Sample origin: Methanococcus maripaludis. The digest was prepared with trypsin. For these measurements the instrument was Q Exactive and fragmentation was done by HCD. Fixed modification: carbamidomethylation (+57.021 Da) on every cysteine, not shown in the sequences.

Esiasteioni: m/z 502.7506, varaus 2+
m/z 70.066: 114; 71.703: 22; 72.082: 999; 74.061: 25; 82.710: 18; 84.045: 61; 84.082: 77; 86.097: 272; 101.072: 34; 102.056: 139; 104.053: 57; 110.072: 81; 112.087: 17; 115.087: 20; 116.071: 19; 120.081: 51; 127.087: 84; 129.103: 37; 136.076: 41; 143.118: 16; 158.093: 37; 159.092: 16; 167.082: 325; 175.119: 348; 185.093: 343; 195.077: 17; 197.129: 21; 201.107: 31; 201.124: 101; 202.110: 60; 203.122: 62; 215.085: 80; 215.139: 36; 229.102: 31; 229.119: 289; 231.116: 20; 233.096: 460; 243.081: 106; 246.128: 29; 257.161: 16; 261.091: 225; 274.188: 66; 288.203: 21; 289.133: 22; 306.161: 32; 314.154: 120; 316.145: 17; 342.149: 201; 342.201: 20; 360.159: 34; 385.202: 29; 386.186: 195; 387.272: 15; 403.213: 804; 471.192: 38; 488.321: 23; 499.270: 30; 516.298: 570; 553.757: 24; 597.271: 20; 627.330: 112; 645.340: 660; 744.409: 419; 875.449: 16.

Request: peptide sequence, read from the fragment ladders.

The precursor sits at m/z 502.7506 with charge 2+, so the neutral mass is 1003.487 Da.

y ions, from the C-terminus, starting at water plus a proton (19.018):
y1 175.119: +156.101 = R
y2 306.161: +131.042 = M
y3 403.213: +97.052 = P
y4 516.298: +113.085 = L/I
y5 645.340: +129.042 = E
y6 744.409: +99.069 = V
y7 875.449: +131.040 = M
Going from the last y ion to the whole peptide (MH+): 129.04 = E

b ladder, read from the N-terminal end, beginning with a proton (1.007):
b2 261.091: +260.084 = a gap, perhaps E + M
b3 360.159: +99.068 = V

matched_peptide = EMVELPMR; calculated_mass = 1003.483 Da. The masses do not tell L from I, so that choice is not read from the ladders.

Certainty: almost certain, 99%
Marked peaks:
Imm-P 70.066
Imm-V 72.082
Imm-E-H2O 84.045
Imm-L/I 86.097
a1 102.056
Imm-M 104.053
Imm-R-NH3 112.087
y1-NH3 158.093
y1 175.119
int. PM-CO 201.107
int. VE-CO 201.124
int. MV-CO 203.122
int. PM 229.102
int. VE 229.119
int. MV 231.116
a2 233.096
b2-H2O 243.081
b2 261.091
y2-NH3 289.133
y2 306.161
b3-H2O 342.149
int. VEL 342.201
b3 360.159
y3-H2O 385.202
y3-NH3 386.186
y3 403.213
b4-H2O 471.192
y4-NH3 499.270
y4 516.298
y5-H2O 627.330
y5 645.340
y6 744.409
y7 875.449